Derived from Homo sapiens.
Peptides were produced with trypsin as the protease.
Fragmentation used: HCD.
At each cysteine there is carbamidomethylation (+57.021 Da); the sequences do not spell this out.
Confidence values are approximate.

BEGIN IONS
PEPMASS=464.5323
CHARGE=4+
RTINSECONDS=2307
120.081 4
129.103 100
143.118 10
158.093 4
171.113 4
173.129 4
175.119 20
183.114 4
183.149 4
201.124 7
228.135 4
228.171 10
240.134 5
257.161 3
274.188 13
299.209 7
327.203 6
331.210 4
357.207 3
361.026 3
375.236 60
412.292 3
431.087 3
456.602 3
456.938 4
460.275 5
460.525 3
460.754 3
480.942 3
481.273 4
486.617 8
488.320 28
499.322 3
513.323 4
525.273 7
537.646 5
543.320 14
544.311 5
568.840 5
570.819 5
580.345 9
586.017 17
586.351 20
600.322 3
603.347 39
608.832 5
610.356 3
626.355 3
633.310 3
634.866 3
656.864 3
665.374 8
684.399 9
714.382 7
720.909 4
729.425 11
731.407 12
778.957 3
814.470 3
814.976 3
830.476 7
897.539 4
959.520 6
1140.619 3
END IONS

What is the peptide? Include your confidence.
{"VKAVKLEKEVQDLTVR": "99%"}

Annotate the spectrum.
mz,ion
143.118,AV-CO internal
158.093,y1-NH3
171.113,AV internal
173.129,TV-CO internal
175.119,y1
183.114,TV-H2O internal
201.124,TV internal
228.135,VQ internal
228.171,b2
257.161,y2-NH3
274.188,y2
299.209,b3
375.236,y3
412.292,AVKL internal
456.602,b12^3+
456.938,b12^3+ isotope
460.275,prec-NH3^4+
460.525,prec-NH3^4+ isotope
486.617,y12^3+
488.320,y4
499.322,KLEK internal
513.323,b9^2+
543.320,y14^3+
544.311,y9^2+
586.017,y15^3+
586.351,y15^3+ isotope
600.322,y10-NH3^2+
603.347,y5
608.832,y10^2+
656.864,y11-NH3^2+
665.374,y11^2+
684.399,b12^2+
714.382,y6-NH3
720.909,y12-NH3^2+
729.425,y12^2+
731.407,y6
778.957,y13^2+
814.470,y14^2+
814.976,y14^2+ isotope
830.476,y7
959.520,y8

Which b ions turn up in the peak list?
b2, b3, b9 and b12.

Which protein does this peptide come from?
GrpE protein homolog 2, mitochondrial (GRPEL2, Q8TAA5), residues 64 to 79.